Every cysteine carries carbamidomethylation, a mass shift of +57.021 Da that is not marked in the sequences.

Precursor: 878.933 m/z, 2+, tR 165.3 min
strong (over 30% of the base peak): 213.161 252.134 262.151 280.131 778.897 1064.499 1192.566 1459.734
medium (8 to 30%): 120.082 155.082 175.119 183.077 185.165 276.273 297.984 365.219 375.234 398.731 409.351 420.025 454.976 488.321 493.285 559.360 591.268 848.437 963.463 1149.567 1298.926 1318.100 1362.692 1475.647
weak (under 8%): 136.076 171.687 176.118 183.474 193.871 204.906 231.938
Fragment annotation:
y1	175.119
y2	262.151
y3	375.234
y4	488.321
y5	559.360
y7	848.437
y8	963.463
y9	1064.499
y10	1192.566
y12	1362.692
y13	1459.734
y14++	778.897
b2-H2O	183.077
b3-H2O	280.131
int. PG	155.082
int. PPG	252.134
int. PPGL	365.219
Best match: (ac)-GTPPGLQTDCEALLSR (prob. 99%)
Modifications: acetylation on the N-terminus; Calculated monoisotopic mass: 1755.8461 Da; Cleavages seen: 12 of 15; Protein: snRNA-activating protein complex subunit 1 (SNAPC1, Q16533); Position in protein: 2-17; Organism: Homo sapiens; Measured neutral mass: 1755.851 Da; Order not shown by the fragments: G1-T2, G5-L6, C10-E11

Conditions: The material is from Homo sapiens. Protease used: trypsin. The peptide ions were fragmented by HCD.